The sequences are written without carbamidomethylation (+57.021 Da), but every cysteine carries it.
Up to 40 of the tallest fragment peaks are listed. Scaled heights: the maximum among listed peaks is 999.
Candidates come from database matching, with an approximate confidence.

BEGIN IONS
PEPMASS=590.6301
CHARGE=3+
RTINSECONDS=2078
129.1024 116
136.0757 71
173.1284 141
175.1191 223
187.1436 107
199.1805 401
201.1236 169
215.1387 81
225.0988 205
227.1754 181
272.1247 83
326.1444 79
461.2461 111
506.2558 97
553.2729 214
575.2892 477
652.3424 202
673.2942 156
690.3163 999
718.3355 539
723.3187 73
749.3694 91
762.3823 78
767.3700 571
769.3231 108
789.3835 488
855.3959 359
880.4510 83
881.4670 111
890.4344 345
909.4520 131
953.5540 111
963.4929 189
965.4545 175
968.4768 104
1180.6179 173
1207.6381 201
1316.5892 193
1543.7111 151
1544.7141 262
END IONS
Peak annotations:
175.1191,y1
461.2461,y4
575.2892,y5
690.3163,y6
789.3835,y7
890.4344,y8
225.0988,b2
326.1444,b3
553.2729,b5
652.3424,b6
767.3700,b7
880.4510,b8
673.2942,y6-NH3
963.4929,b9-H2O
173.1284,int. TV-CO
187.1436,int. TL-CO
201.1236,int. TV
215.1387,int. TL
Best hit: SHTLNVDLTVDNSQAR - 99%
Modifications: none; Precursor error: -1.1 ppm; Matched intensity: 56%; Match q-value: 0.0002; Source protein: laccase (SMACR_08663, A0A8S8ZMV0); Residues: 282-297; Precursor neutral mass: 1768.868 Da; Termini: one end was not made by the enzyme; Order taken from the database: S1-H2, L4-N5, S13-A15

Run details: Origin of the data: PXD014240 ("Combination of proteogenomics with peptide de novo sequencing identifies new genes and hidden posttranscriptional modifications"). Origin (species): Sordaria macrospora. Sample conditions: strain: R19027 (wild type); genotype: wild type; genome: PRJNA391581; material: mycelium; time: 7 days; medium: BMM liquid medium; method: trypsin digestion, pH 8. Enzymatic digestion was performed using trypsin.